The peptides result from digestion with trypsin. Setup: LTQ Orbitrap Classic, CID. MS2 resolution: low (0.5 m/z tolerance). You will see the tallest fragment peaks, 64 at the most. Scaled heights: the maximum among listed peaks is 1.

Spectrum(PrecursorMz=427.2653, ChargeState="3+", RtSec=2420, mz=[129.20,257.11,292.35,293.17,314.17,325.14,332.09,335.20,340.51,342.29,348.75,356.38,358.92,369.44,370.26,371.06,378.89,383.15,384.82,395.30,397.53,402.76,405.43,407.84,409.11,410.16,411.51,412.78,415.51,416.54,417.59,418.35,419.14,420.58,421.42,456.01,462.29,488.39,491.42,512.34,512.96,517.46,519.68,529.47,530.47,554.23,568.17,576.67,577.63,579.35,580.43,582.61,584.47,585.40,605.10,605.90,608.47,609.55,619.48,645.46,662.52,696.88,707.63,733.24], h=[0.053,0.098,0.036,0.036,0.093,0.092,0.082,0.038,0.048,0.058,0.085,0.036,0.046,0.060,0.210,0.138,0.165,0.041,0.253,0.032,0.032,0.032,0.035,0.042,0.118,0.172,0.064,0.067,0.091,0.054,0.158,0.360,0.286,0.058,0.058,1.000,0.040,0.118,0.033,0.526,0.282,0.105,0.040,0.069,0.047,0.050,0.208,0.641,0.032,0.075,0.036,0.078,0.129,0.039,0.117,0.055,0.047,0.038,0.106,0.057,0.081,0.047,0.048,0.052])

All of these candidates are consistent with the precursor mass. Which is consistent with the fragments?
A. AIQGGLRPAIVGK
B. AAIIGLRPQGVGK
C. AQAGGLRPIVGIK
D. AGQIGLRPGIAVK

D
How many b and y ions match? 10 for A, 8 for B, 5 for C and 14 for D.

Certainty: 99%
Ions assigned: b3 257.11; b7^2 348.75; b4 370.26; y11^3 384.82; b5-NH3 410.16; y9^2 456.01; y10^2 512.34; y11^2 576.67; y6 584.47; y6 isotope 585.40; y12^2 605.10